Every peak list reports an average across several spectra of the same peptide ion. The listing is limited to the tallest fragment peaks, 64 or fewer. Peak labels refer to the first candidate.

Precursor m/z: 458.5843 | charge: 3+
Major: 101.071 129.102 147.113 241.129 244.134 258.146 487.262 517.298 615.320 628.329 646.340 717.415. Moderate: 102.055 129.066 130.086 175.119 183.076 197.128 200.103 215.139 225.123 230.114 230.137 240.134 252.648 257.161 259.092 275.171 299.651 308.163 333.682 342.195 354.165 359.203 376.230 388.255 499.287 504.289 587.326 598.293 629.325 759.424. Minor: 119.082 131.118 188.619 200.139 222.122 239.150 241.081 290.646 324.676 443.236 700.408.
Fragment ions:
- y1, 147.113
- y2, 275.171
- y3, 388.255
- y4, 517.298
- y5, 646.340
- y6, 759.424
- b3, 359.203
- b4, 487.262
- b4++, 244.134
- b5, 615.320
- b5++, 308.163
- y1-H2O, 129.102
- y1-NH3, 130.086
- y2-H2O, 257.161
- y4-H2O, 499.287
- y5-H2O, 628.329
- b2-NH3, 241.129
- b5-NH3, 598.293
- b5-NH3++, 299.651
- a5, 587.326
- TQ internal, 230.114
- EE-H2O internal, 241.081
- EE internal, 259.092
- immonium Q, 101.071
- immonium E, 102.055
- y5-H2O isotope, 629.325
Peptide: TRTQQIEELQK
Estimated confidence: 0.99
PTMs: none
Backbone bonds with an ion: 8 of 10
Protein match: Isocitrate lyase (aceA, P0A9G6)
Location: 3-13

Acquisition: The sample was sourced from Escherichia coli. Fragmentation was done with HCD.